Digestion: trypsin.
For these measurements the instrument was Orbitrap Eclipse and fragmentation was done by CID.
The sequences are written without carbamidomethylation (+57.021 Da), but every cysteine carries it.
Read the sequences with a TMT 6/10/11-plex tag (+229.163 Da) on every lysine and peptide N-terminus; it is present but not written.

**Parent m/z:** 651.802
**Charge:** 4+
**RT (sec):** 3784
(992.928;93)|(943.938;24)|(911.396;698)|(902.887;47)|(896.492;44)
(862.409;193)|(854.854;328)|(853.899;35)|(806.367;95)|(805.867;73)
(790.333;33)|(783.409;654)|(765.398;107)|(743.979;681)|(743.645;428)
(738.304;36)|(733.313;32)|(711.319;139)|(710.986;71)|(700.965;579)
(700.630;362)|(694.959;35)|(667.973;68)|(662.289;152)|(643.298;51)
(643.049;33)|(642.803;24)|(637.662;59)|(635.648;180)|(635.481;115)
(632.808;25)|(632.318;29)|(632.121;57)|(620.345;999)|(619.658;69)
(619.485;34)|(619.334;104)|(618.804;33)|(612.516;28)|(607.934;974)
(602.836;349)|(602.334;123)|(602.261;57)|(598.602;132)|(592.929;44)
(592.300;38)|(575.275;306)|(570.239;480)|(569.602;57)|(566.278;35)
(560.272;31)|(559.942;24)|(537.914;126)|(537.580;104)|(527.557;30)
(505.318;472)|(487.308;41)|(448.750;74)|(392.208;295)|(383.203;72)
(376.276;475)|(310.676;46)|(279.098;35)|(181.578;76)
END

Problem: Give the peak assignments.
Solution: 376.28 is y1+, 505.32 is y2+, 620.35 is y3+, 310.68 is y3++, 783.41 is y4+, 392.21 is y4++, 896.49 is y5+, 448.75 is y5++, 592.30 is b8++, 733.31 is b10++, 790.33 is b11++, 854.85 is b12++, 570.24 is b12+++, 911.40 is b13++, 607.93 is b13+++, 992.93 is b14++, 662.29 is b14+++, 700.63 is b15+++, 743.65 is b16+++, 487.31 is y2-H2O+, 602.33 is y3-H2O+, 765.40 is y4-H2O+, 383.20 is y4-H2O++, 618.80 is y8-H2O++, 805.87 is b12-H3PO4++, 862.41 is b13-H3PO4++, 902.89 is b13-NH3++, 943.94 is b14-H3PO4++, 279.10 is int(YD), 700.97 is b15+++ isotope, 743.98 is b16+++ isotope, 806.37 is b12-H3PO4++ isotope

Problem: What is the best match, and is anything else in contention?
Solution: SNHHHNNIS(ph)DNELYDEK
Confidence in the match: very likely
Other contenders: S(ph)NHHHNNISDNELYDEK (long shot)
Too few site-determining ions to place the modification firmly.

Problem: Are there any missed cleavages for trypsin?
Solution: No missed cleavages.

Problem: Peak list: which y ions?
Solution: y1, y2, y3, y4 and y5.

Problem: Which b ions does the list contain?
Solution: b8, b10, b11, b12, b13, b14, b15 and b16.

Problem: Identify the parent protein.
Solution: Phospholipid-transporting ATPase, putative (PF3D7_1223400, Q8I5I3), residues 846 to 862.